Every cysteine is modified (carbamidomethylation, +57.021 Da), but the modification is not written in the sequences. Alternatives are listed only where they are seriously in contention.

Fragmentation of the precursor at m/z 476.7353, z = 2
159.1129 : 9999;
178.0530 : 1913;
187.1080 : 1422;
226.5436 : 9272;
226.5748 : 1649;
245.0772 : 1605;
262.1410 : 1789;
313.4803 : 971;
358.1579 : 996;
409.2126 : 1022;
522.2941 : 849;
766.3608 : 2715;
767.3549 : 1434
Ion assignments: [(159.1129, "a2"), (187.1080, "b2"), (245.0772, "internal DE"), (262.1410, "y2"), (409.2126, "y3"), (522.2941, "y4"), (766.3608, "y6")]
Leading candidate: SVDEIFDK, very high
Elemental formula: C42H65N9O16; Explained intensity: 54%; Bond coverage: 4 of 7; From protein: ABC transporter substrate-binding protein (NA23_03665, A0AAI8CK95); Residues: 154-161; Taxon: Fervidobacterium islandicum; Observed mass: 951.456 Da; Stretches of unproven order: S1-V2, D3-E4, D7-K8

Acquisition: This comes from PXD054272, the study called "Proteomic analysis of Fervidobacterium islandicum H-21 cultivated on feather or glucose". Derived from Fervidobacterium islandicum. Sample conditions: strain: H-21; genome: CP126499. Protease used: trypsin. Run on Orbitrap Exploris 480.